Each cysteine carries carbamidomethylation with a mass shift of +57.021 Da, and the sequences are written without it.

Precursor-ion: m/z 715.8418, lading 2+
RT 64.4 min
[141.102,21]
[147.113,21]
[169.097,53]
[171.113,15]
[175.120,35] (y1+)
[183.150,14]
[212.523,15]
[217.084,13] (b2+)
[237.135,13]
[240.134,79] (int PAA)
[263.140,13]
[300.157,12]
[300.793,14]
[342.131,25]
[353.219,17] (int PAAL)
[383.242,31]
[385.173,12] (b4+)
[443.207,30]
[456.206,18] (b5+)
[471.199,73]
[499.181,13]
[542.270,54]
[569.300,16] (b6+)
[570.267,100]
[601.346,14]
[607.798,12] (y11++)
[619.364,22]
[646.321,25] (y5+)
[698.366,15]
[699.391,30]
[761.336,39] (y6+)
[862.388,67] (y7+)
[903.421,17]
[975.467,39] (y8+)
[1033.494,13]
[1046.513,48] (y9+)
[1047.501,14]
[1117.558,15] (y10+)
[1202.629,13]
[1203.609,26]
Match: TDPAALTDDEINR
Probability: 99%
PTMs: none | Calculated monoisotopic mass: 1429.6685 Da | Mass error: +0.4 ppm | Backbone bonds with an ion: 8 of 12 | Neutral mass: 1429.669 Da

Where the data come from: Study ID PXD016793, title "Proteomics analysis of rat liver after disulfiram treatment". Species: Rattus norvegicus. Experimental condition: strain: Sprague-Dawley; material: liver; treatment: none (standard diet alone); dose: 0 mg/kg body weight; medium: standard diet; time: 12 weeks. The digesting enzyme was trypsin. Setup: Q Exactive, HCD.